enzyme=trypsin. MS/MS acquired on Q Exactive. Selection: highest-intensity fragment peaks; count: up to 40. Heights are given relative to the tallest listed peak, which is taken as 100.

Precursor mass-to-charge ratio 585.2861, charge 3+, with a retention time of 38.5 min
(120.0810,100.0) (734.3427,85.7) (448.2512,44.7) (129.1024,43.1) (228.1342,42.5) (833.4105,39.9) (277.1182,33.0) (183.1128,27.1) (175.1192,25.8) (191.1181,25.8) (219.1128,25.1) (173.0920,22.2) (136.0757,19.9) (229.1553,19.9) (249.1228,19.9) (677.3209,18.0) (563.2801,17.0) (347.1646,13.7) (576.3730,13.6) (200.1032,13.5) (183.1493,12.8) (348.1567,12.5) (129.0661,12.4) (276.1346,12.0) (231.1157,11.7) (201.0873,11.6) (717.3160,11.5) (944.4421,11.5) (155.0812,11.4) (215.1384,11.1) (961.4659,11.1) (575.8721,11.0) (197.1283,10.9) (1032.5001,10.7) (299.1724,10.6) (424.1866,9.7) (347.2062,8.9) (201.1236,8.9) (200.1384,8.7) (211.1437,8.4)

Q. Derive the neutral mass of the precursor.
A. The m/z less the proton mass (1.00728), all multiplied by 3, is 1752.836 Da.

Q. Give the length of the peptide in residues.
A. Its length is 17 residues.

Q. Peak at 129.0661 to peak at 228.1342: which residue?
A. It works out to 99.0681, which fits valine (V) (residue mass 99.0684).

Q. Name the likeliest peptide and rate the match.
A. GAVAFEFAQVGNDTTAR (confident)

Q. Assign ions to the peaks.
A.
175.1192 → y_1
347.2062 → y_3
448.2512 → y_4
563.2801 → y_5
677.3209 → y_6
734.3427 → y_7
833.4105 → y_8
961.4659 → y_9
1032.5001 → y_10
129.0661 → b_2
228.1342 → b_3
299.1724 → b_4
717.3160 → y_7-NH3
944.4421 → y_9-NH3
200.1384 → a_3
155.0812 → int(TA-H2O)
173.0920 → int(TA)
191.1181 → int(AF-CO)
200.1032 → int(AQ)
219.1128 → int(AF)
249.1228 → int(FE-CO)
277.1182 → int(FE)
348.1567 → int(AFE)
424.1866 → int(FEF)
120.0810 → imm(F)

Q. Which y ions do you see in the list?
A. y1, y3, y4, y5, y6, y7, y8, y9 and y10.

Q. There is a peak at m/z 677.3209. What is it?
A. The peak at m/z 677.3209 is y_6: the last 6 residues (NDTTAR), charge 1+.